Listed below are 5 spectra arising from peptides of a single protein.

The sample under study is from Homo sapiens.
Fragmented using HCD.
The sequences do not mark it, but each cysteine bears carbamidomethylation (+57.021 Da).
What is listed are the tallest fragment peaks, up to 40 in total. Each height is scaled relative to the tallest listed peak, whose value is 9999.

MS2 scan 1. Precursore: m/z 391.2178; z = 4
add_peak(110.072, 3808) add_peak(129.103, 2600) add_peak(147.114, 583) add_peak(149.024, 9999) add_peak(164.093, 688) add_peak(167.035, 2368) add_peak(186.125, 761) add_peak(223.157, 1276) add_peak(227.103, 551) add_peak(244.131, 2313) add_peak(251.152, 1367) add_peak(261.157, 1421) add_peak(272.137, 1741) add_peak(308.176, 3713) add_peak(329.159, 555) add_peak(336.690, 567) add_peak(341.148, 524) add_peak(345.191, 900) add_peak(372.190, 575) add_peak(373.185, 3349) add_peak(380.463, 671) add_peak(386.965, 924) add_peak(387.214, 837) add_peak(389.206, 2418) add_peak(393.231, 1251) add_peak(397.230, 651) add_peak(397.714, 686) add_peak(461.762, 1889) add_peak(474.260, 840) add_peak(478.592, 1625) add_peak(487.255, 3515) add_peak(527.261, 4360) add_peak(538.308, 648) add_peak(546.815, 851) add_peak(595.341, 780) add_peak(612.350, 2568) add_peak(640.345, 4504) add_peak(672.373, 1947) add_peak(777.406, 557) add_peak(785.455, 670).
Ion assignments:
b6	640.345
b5	527.261
imm H	110.072
y5++	308.176
y4	487.255
b3	373.185
y1-H2O	129.103
a6	612.350
b7++	389.206
y4++	244.131
y6	672.373
y8++	461.762
b2	272.137
y2	261.157
internal-LH	251.152
internal-LH-CO	223.157
y7++	393.231
p-NH3++++	386.965
a3	345.191
y10++	546.815
b9++	474.260
p-NH3++++ iso1	387.214
y11++	595.341
internal-GK	186.125
y7	785.455
y11+++	397.230
b10++	538.308
y1	147.114
y3-H2O	372.190
y6++	336.690
b7	777.406
internal-PE	227.103
internal-PEN	341.148
ID: RDTPGLHIGKPENK
Reliability: 0.99
Runners-up: n/a

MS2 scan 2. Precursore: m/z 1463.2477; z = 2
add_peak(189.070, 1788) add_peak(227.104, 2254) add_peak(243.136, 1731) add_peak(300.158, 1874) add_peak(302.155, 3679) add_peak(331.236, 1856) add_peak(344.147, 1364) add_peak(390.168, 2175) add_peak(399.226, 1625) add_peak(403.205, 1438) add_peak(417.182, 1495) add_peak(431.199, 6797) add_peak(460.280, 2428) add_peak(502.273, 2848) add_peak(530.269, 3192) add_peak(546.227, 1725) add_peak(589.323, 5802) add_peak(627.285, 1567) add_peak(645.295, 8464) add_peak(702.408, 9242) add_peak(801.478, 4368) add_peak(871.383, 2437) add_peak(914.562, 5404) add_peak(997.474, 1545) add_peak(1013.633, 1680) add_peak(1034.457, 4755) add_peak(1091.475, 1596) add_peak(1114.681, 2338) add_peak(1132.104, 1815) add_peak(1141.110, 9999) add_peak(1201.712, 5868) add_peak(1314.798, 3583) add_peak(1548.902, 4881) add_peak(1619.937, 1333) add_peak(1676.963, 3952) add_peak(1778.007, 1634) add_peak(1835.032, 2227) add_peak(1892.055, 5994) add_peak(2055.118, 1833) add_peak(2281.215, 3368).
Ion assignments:
y22++	1141.110
y6	702.408
b6	645.295
b4	431.199
y19	1892.055
y11	1201.712
y5	589.323
y8	914.562
y14	1548.902
b9	1034.457
y7	801.478
y16	1676.963
b3	302.155
y12	1314.798
y22	2281.215
b5	530.269
a5	502.273
y4	460.280
y10	1114.681
internal-PE	227.104
y18	1835.032
internal-PEY	390.168
internal-GIE	300.158
y3	331.236
y20	2055.118
y22-H2O++	1132.104
b2	189.070
internal-IE	243.136
y9	1013.633
y17	1778.007
internal-GIEV	399.226
b10	1091.475
b6-H2O	627.285
a4	403.205
internal-EVD	344.147
y15	1619.937
ID: MGIEVDPEYGGTGASFLSTVLVIEELAK
Reliability: 0.99
Runners-up: n/a

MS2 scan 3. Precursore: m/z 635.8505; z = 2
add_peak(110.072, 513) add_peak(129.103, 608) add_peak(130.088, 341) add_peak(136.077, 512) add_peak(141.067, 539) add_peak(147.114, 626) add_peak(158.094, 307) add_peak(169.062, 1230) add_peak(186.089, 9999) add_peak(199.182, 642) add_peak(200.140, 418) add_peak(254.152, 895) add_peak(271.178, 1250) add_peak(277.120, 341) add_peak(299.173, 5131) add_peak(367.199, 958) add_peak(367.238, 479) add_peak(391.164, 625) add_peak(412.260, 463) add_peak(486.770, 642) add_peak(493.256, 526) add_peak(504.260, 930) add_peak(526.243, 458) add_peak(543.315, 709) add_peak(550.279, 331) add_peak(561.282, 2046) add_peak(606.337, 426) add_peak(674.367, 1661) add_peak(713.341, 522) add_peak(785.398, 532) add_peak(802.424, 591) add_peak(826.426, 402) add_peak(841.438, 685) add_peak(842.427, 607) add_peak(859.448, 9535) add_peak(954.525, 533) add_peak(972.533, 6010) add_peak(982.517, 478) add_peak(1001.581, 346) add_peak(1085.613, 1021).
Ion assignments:
b2	186.089
y8	859.448
y9	972.533
b3	299.173
y5	561.282
y6	674.367
a3	271.178
b2-NH3	169.062
y10	1085.613
y3	367.199
y4	504.260
y10++	543.315
y9++	486.770
y1	147.114
y1-H2O	129.103
y8-NH3	842.427
y7	802.424
y7-NH3	785.398
imm H	110.072
imm Y	136.077
b4	412.260
y1-NH3	130.088
a2	158.094
ID: ANILGQIGHGYK
Reliability: 0.99
Runners-up: n/a

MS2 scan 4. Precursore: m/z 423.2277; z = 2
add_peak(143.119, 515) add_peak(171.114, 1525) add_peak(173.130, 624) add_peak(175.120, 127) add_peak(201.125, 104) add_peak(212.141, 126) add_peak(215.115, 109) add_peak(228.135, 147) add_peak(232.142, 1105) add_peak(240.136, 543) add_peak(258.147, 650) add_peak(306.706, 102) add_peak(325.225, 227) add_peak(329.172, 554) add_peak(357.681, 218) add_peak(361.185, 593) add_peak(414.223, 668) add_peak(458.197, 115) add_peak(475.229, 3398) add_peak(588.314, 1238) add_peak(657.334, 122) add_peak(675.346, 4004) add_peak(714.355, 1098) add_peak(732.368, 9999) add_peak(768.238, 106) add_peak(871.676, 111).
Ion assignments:
y7	732.368
y6	675.346
y4	475.229
b2	171.114
y5	588.314
y2	232.142
y7-H2O	714.355
p-H2O++	414.223
b3	258.147
internal-SL-CO	173.130
y3	361.185
y6-H2O++	329.172
b3-H2O	240.136
a2	143.119
y7-H2O++	357.681
internal-LN	228.135
y1	175.120
y6-H2O	657.334
y4-NH3	458.197
y2-NH3	215.115
internal-SL	201.125
ID: IGSLNEGR
Reliability: 0.99
Runners-up: n/a

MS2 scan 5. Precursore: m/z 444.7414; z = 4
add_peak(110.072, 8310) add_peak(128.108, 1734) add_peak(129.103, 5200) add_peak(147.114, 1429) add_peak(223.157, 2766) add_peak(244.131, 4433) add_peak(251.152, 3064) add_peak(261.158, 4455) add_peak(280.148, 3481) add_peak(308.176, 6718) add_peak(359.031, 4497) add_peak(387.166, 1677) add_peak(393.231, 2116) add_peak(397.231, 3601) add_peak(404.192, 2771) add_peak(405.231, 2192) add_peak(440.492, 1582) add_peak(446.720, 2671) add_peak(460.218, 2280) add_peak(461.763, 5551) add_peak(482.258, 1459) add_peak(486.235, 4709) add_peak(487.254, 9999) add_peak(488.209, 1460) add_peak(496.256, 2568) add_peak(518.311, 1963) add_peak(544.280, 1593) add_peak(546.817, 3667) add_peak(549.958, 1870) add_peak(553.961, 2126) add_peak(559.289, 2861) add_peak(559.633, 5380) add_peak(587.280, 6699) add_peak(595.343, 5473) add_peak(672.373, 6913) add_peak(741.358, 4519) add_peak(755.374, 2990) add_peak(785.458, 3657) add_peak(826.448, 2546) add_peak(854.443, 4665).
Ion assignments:
y4	487.254
imm H	110.072
y6	672.373
y5++	308.176
b5	587.280
y8++	461.763
y11++	595.343
y15+++	559.633
y1-H2O	129.103
b4	486.235
b8	854.443
b7	741.358
y2	261.158
y4++	244.131
y10++	546.817
y7	785.458
y11+++	397.231
internal-LH	251.152
a5	559.289
internal-LH-CO	223.157
b9++	496.256
a8	826.448
internal-PGLH	405.231
y7++	393.231
internal-PGLHI	518.311
internal-DRD	387.166
b10-NH3++	544.280
p-NH3++++	440.492
y1	147.114
ID: VDRDTPGLHIGKPENK
Reliability: 0.99
Runners-up: n/a

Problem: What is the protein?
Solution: Short/branched chain specific acyl-CoA dehydrogenase, mitochondrial (ACADSB, P45954).

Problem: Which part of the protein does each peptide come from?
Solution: MGIEVDPEYGGTGASFLSTVLVIEELAK (103-130), VDRDTPGLHIGKPENK (237-252), RDTPGLHIGKPENK (239-252), ANILGQIGHGYK (273-284), IGSLNEGR (287-294).

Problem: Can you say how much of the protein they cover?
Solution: Residue count: 64 covered of 432 total (15%).